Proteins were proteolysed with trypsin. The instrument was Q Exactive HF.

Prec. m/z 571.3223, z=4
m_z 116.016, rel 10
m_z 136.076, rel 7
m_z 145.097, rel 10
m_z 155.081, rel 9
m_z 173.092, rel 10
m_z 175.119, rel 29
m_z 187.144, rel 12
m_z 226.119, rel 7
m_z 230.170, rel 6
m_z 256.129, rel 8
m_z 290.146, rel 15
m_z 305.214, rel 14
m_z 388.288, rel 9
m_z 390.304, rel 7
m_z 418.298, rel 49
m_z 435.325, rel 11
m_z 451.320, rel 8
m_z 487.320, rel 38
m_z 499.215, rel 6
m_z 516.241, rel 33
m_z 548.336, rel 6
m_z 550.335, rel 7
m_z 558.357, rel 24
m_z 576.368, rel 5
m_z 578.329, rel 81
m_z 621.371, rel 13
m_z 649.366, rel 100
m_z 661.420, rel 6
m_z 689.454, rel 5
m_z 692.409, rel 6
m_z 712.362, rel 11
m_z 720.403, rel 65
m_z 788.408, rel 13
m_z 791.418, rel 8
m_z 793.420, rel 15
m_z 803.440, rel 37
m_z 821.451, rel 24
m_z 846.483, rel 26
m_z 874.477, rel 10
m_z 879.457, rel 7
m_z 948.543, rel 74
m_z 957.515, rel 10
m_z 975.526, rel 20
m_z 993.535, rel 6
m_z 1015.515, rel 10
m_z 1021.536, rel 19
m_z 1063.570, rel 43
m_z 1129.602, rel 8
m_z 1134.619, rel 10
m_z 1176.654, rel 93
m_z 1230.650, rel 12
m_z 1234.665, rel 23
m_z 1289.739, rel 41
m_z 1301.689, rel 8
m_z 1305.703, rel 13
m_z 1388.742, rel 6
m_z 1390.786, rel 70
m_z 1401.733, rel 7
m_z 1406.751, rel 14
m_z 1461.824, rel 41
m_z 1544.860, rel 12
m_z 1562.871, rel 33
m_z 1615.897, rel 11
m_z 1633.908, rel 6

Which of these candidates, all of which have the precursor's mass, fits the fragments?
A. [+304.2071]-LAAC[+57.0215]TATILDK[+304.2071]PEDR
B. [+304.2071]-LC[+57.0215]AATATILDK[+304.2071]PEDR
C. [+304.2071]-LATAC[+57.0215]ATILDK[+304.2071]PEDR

Option B: [+304.2071]-LC[+57.0215]AATATILDK[+304.2071]PEDR.

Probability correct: 99%
Assigned peaks:
ion	m/z
int AT-28	145.097
int AT-18	155.081
int AT	173.092
y1	175.119
y2	290.146
tag ion	305.214
a1	390.304
b1	418.298
y4-17	499.215
y4	516.241
int DK[+304.2071]	548.336
a2	550.335
b2	578.329
a3	621.371
b3	649.366
int LDK[+304.2071]	661.420
a4	692.409
b4	720.403
b5-18	803.440
b5	821.451
b6-18	874.477
y5	948.543
b7-18	975.526
b7	993.535
y6	1063.570
y7	1176.654
y8	1289.739
y9	1390.786
y10	1461.824
y11-18	1544.860
y11	1562.871
y12-18	1615.897
y12	1633.908